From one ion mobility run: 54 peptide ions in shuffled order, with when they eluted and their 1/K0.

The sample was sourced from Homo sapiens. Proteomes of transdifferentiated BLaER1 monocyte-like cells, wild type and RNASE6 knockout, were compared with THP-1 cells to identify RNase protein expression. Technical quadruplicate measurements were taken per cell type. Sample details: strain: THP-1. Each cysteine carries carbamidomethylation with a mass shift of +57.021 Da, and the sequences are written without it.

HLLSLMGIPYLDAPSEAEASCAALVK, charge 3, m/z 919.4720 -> 1/K0 0.992, RT 86.7 min
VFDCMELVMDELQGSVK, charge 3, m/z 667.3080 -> 1/K0 0.922, RT 90.1 min
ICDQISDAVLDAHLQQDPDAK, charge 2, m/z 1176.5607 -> 1/K0 1.279, RT 63.3 min
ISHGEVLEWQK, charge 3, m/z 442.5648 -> 1/K0 0.765, RT 30.5 min
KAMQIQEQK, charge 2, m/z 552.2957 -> 1/K0 0.868, RT 6.5 min
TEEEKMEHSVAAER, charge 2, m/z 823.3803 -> 1/K0 1.037, RT 12.0 min
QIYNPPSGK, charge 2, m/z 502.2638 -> 1/K0 0.835, RT 14.1 min
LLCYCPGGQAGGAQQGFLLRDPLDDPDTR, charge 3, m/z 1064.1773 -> 1/K0 1.041, RT 77.7 min
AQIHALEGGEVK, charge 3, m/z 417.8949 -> 1/K0 0.728, RT 16.4 min
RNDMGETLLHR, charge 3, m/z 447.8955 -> 1/K0 0.758, RT 20.0 min
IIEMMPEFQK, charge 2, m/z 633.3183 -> 1/K0 0.896, RT 64.7 min
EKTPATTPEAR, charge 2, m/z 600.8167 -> 1/K0 0.917, RT 6.6 min
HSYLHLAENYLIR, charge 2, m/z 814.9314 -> 1/K0 1.095, RT 58.6 min
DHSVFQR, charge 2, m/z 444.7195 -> 1/K0 0.787, RT 9.6 min
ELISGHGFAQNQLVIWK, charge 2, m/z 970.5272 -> 1/K0 1.156, RT 72.1 min
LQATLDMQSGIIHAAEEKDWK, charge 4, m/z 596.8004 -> 1/K0 0.870, RT 68.3 min
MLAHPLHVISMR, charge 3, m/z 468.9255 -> 1/K0 0.856, RT 36.6 min
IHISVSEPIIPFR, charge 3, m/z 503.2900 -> 1/K0 0.802, RT 71.8 min
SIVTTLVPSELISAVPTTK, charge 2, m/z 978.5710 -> 1/K0 1.173, RT 86.7 min
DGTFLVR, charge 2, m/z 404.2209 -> 1/K0 0.726, RT 34.4 min
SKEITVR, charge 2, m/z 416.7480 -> 1/K0 0.766, RT 4.6 min
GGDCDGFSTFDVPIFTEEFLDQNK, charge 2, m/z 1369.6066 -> 1/K0 1.357, RT 92.9 min
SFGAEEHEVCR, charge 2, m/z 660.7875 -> 1/K0 0.949, RT 13.6 min
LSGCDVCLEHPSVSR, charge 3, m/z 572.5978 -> 1/K0 0.837, RT 33.9 min
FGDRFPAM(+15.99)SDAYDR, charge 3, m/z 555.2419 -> 1/K0 0.761, RT 33.8 min
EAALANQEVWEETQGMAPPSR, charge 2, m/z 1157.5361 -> 1/K0 1.209, RT 66.0 min
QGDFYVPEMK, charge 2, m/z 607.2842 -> 1/K0 0.916, RT 52.4 min
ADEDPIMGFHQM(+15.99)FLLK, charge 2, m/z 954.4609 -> 1/K0 1.153, RT 74.7 min
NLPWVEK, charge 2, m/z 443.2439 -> 1/K0 0.784, RT 44.1 min
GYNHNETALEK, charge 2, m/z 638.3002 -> 1/K0 0.941, RT 7.6 min
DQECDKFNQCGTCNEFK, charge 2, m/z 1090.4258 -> 1/K0 1.157, RT 27.8 min
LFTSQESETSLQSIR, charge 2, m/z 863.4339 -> 1/K0 1.067, RT 53.0 min
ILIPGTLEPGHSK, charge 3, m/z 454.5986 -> 1/K0 0.806, RT 44.9 min
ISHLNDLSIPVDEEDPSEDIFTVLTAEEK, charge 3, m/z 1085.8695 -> 1/K0 1.081, RT 88.7 min
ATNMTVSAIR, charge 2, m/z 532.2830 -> 1/K0 0.863, RT 24.8 min
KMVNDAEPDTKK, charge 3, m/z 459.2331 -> 1/K0 0.769, RT 2.9 min
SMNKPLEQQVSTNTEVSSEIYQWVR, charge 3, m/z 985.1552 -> 1/K0 0.999, RT 77.2 min
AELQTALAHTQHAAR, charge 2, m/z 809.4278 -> 1/K0 1.116, RT 18.2 min
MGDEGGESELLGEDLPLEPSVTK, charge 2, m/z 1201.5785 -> 1/K0 1.195, RT 78.7 min
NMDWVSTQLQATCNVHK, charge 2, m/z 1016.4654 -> 1/K0 1.180, RT 58.6 min
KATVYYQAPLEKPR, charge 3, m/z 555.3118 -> 1/K0 0.853, RT 22.3 min
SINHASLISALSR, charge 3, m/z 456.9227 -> 1/K0 0.732, RT 45.3 min
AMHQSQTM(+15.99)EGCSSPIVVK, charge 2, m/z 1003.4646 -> 1/K0 1.154, RT 19.0 min
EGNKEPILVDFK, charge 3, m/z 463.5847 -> 1/K0 0.759, RT 45.5 min
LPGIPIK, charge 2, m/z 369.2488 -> 1/K0 0.726, RT 45.0 min
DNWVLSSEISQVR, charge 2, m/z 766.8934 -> 1/K0 1.016, RT 72.1 min
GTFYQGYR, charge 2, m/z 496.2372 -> 1/K0 0.831, RT 24.6 min
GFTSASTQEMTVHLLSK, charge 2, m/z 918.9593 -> 1/K0 1.199, RT 60.4 min
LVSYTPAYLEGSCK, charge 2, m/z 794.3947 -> 1/K0 1.046, RT 52.8 min
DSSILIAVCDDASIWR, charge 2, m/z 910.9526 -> 1/K0 1.114, RT 87.5 min
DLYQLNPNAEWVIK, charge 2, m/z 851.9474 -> 1/K0 1.064, RT 80.5 min
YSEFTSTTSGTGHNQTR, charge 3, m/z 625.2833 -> 1/K0 0.837, RT 11.6 min
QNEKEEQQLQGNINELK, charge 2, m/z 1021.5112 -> 1/K0 1.214, RT 34.5 min
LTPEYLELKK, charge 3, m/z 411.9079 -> 1/K0 0.727, RT 37.6 min